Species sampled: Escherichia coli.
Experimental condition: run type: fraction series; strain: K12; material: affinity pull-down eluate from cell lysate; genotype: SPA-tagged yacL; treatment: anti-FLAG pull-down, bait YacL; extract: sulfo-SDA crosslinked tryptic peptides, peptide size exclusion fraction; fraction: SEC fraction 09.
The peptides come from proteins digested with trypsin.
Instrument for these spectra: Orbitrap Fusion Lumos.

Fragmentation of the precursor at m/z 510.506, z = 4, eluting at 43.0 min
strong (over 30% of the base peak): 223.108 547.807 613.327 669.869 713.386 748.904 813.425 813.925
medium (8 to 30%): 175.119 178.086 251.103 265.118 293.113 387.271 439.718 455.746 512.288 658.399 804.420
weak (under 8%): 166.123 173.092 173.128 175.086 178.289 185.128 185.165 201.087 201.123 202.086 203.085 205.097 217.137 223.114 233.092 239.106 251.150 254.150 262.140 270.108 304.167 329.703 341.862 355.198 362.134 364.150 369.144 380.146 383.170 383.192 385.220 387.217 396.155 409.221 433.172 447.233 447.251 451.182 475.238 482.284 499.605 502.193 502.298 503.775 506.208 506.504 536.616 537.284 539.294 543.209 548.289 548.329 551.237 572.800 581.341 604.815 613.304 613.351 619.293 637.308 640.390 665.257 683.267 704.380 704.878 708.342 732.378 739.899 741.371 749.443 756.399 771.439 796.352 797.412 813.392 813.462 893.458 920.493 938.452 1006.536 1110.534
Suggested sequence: YSYEASLMALHDRDVIR
Estimated probability: 0.99
Formula: C89H139N25O28S
Source protein: Formate acetyltransferase 1 (pflB, P09373)
Position in protein: 505-521
Organism: Escherichia coli
Order not shown by the fragments: Y1-S2, V15-I16
Interpreted peaks: 175.119 -> y_1; 387.271 -> y_3; 502.298 -> y_4; 658.399 -> y_5; 329.703 -> y_5^2; 387.217 -> y_6^2; 455.746 -> y_7^2; 304.167 -> y_7^3; 512.288 -> y_8^2; 341.862 -> y_8^3; 547.807 -> y_9^2; 613.327 -> y_10^2; 409.221 -> y_10^3; 669.869 -> y_11^2; 713.386 -> y_12^2; 748.904 -> y_13^2; 499.605 -> y_13^3; 813.425 -> y_14^2; 251.103 -> b_2; 543.209 -> b_4; 640.390 -> y_5-18; 756.399 -> y_6-17; 893.458 -> y_7-17; 447.233 -> y_7-17^2; 1006.536 -> y_8-17; 503.775 -> y_8-17^2; 539.294 -> y_9-17^2; 604.815 -> y_10-17^2; 704.380 -> y_12-18^2; 704.878 -> y_12-17^2; 739.899 -> y_13-18^2; 804.420 -> y_14-18^2; 233.092 -> b_2-18; 396.155 -> b_3-18; 683.267 -> b_6-18; 796.352 -> b_7-18; 223.108 -> a_2; 173.092 -> internal EA-28; 173.128 -> internal SL-28; 185.128 -> internal AL; 201.087 -> internal EA; 201.123 -> internal SL; 203.085 -> internal MA; 251.150 -> internal LH; 265.118 -> internal YE-28; 293.113 -> internal YE; 362.134 -> internal SYE-18; 364.150 -> internal YEA; 380.146 -> internal SYE; 451.182 -> internal SYEA; 813.925 -> y_14^2 isotope